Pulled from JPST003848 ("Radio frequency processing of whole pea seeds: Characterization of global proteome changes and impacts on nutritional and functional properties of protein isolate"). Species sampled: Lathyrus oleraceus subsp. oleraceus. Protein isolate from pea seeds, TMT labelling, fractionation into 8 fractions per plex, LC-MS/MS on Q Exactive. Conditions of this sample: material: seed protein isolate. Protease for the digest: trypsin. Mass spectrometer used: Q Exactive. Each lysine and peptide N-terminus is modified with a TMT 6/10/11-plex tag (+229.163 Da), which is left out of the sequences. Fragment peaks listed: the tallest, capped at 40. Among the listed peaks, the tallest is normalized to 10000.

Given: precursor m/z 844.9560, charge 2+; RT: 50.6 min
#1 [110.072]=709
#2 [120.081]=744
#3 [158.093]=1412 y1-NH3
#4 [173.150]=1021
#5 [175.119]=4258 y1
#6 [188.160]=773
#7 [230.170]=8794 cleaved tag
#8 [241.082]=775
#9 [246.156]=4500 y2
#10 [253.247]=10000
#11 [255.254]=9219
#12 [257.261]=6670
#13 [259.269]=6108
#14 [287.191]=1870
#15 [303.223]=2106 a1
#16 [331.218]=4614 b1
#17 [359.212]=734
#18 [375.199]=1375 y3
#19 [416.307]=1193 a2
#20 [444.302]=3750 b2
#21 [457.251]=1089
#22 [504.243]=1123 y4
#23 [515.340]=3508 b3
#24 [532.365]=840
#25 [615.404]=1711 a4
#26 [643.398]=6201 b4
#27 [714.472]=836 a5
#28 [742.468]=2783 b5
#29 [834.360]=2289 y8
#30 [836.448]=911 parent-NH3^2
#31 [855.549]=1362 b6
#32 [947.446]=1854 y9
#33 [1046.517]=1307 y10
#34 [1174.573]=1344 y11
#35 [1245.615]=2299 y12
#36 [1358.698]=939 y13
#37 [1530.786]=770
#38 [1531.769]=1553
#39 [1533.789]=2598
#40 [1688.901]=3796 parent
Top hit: TLAQVIGGSEEEAR (0.99)
Formula: C68[13C]4H122N19[15N]O26; Calculated monoisotopic mass: 1687.8944 Da; Precursor mass error: +1.8 ppm; Matched intensity: 59%; Observed mass: 1687.897 Da